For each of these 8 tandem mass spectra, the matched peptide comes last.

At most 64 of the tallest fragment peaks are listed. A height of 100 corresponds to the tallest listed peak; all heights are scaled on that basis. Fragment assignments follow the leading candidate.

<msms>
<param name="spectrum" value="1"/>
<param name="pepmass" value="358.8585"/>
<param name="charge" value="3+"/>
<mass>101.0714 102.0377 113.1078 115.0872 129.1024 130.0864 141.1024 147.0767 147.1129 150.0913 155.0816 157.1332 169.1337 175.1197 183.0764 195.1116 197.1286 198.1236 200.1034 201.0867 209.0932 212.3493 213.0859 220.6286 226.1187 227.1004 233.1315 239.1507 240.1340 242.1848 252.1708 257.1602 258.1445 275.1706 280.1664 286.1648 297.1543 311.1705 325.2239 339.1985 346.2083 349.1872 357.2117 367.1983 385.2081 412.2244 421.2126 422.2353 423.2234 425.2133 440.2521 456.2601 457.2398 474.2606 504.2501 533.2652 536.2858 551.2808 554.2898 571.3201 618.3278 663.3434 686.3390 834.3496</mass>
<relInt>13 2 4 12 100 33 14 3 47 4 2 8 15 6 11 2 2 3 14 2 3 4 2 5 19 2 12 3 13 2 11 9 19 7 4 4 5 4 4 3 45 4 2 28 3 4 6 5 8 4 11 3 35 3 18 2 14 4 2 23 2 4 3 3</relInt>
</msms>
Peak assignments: 101.07 imm. Q; 129.10 y1-H2O; 130.09 y1-NH3; 147.11 y1; 195.11 b3++; 197.13 b2-CH4SO; 233.13 a2; 257.16 y2-H2O; 258.14 y2-NH3; 275.17 y2; 286.16 y5++; 297.15 int. PQA; 325.22 b3-CH4SO; 346.21 y3; 357.21 int. LKD; 425.21 int. PQAQ; 440.25 b4-CH4SO; 457.24 y4-NH3; 474.26 y4; 504.25 b4; 554.29 y5-NH3; 571.32 y5; 686.34 y6
First choice: M(ox)LKDPQAQK
Probability: 99%
Modifications: oxidation on M1 | Species: Bacillus subtilis

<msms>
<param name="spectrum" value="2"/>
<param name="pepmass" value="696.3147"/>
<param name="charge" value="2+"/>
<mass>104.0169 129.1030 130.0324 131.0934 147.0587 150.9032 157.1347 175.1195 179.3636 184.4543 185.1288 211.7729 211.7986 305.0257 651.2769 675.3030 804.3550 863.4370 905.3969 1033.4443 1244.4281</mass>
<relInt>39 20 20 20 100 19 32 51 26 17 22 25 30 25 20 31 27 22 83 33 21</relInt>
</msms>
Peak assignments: 157.13 a2; 175.12 y1; 185.13 b2; 675.30 y6; 804.36 y7; 905.40 y8; 1033.44 y9
First choice: LAC[+71.0371]QTEGNEAER
Probability: 90%
Species: Bacillus subtilis

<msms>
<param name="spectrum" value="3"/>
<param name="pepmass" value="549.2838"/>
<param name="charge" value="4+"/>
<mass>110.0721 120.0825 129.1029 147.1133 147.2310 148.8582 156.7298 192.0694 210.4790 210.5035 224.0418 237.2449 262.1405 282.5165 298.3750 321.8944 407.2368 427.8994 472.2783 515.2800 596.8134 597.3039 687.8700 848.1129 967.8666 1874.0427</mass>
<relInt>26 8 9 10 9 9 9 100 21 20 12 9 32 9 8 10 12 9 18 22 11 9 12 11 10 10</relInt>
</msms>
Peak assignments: 110.07 imm. H; 129.10 y1-H2O; 147.11 y1; 262.14 y2; 472.28 y4; 515.28 b10++; 596.81 b11++; 687.87 b13-H2O++
First choice: LGVHIADVSHYVTENSPIDK
Probability: 90%
Modifications: none | Species: Bacillus subtilis

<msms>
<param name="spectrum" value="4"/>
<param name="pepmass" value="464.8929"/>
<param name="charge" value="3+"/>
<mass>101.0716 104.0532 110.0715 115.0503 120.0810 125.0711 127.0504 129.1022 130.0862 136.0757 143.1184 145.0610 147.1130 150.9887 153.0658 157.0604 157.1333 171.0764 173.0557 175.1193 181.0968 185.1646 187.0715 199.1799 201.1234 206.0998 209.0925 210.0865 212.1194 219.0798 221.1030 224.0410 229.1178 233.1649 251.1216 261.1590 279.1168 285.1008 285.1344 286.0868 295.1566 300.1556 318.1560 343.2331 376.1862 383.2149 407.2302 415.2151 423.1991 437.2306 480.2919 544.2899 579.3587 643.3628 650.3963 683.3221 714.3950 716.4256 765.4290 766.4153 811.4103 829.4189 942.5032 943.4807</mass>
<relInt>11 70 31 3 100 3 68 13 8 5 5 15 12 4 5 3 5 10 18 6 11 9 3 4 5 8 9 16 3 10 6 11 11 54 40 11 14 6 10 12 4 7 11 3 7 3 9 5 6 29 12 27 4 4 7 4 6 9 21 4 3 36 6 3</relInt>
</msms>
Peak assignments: 104.05 imm. M; 110.07 imm. H; 120.08 imm. F; 129.10 y1-H2O; 130.09 y1-NH3; 145.06 a2; 147.11 y1; 173.06 b2; 187.07 int. DA; 201.12 int. ID-CO; 229.12 int. ID; 233.16 int. FI-CO; 251.12 int. MF-CO; 261.16 int. FI; 279.12 int. MF; 285.10 int. HM(ox); 286.09 b3-H2O; 300.16 int. IDA; 343.23 y3-CH4SO; 376.19 int. FID; 383.21 y7-CH4SO++; 407.23 y3; 415.22 y7++; 423.20 int. DAVH; 480.29 y4-CH4SO; 544.29 y4; 579.36 y5-CH4SO; 643.36 y5; 650.40 y6-CH4SO; 714.40 y6; 765.43 y7-CH4SO; 811.41 y7-H2O; 829.42 y7; 942.50 y8
First choice: GDMFIDAVHM(ox)LK
Probability: 99%
Modifications: oxidation on M10 | Species: Bacillus subtilis

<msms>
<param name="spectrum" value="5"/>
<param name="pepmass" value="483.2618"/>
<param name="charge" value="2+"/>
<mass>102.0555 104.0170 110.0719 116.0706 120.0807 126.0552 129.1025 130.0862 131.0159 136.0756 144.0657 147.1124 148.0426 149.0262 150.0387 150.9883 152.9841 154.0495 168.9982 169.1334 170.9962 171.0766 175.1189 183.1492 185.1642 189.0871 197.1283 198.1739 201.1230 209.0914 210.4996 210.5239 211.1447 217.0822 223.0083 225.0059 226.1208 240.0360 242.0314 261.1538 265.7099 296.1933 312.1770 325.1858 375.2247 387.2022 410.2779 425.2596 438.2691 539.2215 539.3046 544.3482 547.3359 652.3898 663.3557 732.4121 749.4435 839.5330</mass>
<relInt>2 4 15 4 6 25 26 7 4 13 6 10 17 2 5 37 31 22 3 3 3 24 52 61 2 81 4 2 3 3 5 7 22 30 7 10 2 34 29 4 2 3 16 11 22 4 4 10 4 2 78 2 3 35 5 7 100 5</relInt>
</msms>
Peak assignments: 102.06 imm. E; 110.07 imm. H; 175.12 y1; 183.15 int. PL-CO; 189.09 a2; 211.14 int. PL; 217.08 b2; 312.18 y2; 325.19 int. PLN; 375.22 y6++; 387.20 b7-H2O++; 425.26 y3; 438.27 int. PLNL; 539.30 y4; 652.39 y5; 732.41 y6-NH3; 749.44 y6
First choice: SEPLNLHR
Probability: 99%
Modifications: none | Species: Bacillus subtilis

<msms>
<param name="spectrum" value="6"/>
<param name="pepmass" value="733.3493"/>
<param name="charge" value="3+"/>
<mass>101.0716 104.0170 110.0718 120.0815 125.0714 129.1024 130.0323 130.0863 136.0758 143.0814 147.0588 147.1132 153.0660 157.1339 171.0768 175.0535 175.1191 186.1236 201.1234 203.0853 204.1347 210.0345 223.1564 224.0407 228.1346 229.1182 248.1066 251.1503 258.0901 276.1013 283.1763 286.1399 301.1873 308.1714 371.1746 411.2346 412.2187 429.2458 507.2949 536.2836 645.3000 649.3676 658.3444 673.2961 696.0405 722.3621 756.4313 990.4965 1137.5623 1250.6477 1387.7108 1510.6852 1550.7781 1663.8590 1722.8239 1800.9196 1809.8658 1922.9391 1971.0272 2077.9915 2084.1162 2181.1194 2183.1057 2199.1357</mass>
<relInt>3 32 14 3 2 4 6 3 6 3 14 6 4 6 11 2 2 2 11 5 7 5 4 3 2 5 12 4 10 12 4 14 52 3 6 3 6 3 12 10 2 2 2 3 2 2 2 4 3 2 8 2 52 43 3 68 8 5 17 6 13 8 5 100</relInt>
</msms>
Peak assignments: 101.07 imm. Q; 110.07 imm. H; 120.08 imm. F; 129.10 y1-H2O; 130.09 y1-NH3; 136.08 imm. Y; 147.06 a1; 147.11 y1; 186.12 y2-H2O; 204.13 y2; 248.11 a2; 258.09 b2-H2O; 276.10 b2; 283.18 y3-H2O; 301.19 y3; 308.17 int. GHL; 371.17 b3-H2O; 411.23 y4-H2O; 412.22 y4-NH3; 429.25 y4; 990.50 y9; 1137.56 y10; 1250.65 y11; 1387.71 y12; 1722.82 y15; 1809.87 y16; 1922.94 y17
First choice: C[+71.0371]TISYDGHLFNGYQVQPGK
Probability: 90%
Species: Bacillus subtilis

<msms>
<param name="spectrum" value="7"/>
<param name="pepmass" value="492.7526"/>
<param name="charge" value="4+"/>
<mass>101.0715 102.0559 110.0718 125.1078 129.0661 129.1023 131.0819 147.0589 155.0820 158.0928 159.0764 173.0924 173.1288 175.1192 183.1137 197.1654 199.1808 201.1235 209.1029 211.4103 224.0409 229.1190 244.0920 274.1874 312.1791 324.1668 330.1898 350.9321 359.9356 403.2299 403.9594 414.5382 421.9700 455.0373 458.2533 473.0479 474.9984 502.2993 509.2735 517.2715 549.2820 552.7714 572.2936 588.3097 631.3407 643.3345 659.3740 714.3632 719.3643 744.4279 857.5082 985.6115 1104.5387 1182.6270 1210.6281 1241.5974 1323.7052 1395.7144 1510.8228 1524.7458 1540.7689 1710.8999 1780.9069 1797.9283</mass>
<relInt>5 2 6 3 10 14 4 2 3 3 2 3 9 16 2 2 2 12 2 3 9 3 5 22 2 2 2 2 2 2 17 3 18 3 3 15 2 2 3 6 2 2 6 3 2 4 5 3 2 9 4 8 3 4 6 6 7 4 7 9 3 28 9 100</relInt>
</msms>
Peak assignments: 101.07 a2; 102.06 imm. E; 110.07 imm. H; 129.07 b2; 158.09 y1-NH3; 175.12 y1; 312.18 y2; 330.19 y5++; 414.54 y10+++; 552.77 y9++; 659.37 y5; 1104.54 y9; 1241.60 y10; 1540.77 y13
First choice: AGADILSVHAEAC[+71.0371]PHLHR
Probability: 90%
Species: Bacillus subtilis

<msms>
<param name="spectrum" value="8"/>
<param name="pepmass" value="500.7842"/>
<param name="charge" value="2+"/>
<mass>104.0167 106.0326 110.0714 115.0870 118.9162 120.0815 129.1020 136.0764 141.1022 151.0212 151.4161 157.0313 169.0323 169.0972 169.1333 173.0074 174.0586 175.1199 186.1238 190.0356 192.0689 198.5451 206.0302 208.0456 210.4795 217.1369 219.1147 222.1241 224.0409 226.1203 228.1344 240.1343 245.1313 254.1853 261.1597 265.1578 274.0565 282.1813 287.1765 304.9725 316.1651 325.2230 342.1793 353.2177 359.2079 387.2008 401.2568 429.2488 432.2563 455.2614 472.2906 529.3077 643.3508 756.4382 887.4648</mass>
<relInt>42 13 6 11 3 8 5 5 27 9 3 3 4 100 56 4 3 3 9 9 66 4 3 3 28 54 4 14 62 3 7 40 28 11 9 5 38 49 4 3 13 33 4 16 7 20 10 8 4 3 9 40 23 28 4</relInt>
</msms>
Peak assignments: 175.12 y1; 217.14 a2; 245.13 b2; 265.16 y5++; 432.26 y4; 529.31 y5; 643.35 y6; 756.44 y7
First choice: LMINPGSIR
Probability: 99%
Modifications: none | Species: Bacillus subtilis

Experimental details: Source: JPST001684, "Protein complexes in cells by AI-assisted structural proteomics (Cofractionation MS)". The sample under study is from Bacillus subtilis subsp. subtilis str. 168. Peptides were generated by digestion with trypsin. These spectra were measured on Q Exactive.